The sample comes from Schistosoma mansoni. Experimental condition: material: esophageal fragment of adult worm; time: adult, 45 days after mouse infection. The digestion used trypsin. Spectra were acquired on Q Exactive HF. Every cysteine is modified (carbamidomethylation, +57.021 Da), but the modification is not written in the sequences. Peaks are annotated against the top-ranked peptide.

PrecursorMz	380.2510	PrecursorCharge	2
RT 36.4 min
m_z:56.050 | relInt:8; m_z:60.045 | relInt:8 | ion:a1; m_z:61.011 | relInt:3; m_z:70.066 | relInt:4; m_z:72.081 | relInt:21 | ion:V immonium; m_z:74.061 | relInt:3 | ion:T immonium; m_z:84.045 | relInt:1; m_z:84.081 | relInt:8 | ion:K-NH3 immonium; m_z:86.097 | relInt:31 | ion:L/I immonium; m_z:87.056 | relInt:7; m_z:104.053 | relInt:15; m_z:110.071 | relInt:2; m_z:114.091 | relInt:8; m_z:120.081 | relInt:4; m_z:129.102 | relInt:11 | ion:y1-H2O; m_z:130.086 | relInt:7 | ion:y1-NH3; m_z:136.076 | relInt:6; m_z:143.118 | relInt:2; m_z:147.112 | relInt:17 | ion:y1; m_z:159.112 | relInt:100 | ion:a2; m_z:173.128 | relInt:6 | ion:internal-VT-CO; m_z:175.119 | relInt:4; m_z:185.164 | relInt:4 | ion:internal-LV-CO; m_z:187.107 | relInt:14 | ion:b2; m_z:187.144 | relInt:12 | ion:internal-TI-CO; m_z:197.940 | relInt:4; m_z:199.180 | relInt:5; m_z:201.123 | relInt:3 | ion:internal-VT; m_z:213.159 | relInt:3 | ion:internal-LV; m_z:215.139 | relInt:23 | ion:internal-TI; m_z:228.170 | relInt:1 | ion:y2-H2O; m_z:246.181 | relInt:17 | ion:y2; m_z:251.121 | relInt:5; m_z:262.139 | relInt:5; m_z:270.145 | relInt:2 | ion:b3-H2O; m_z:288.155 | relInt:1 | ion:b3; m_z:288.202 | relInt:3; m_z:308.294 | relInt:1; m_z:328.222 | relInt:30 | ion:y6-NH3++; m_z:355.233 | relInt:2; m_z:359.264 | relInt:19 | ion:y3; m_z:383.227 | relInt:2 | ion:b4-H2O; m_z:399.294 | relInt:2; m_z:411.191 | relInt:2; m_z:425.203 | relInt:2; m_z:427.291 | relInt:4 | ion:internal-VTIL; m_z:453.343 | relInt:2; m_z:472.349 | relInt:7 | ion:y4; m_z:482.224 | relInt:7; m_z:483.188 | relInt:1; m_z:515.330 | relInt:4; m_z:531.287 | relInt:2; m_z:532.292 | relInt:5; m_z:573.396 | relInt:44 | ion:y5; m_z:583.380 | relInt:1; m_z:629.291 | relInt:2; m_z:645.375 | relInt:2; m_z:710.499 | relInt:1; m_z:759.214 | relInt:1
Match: SVTILVK
Reliability: 0.99
Also possible: none found
Molecular formula: C35H66N8O10; Monoisotopic mass: 758.4902 Da; Precursor error: -3.6 ppm; Matched intensity: 77%; Bonds covered: 5 of 6; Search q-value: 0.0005; Neutral mass: 758.487 Da; Order not shown by the fragments: S1-V2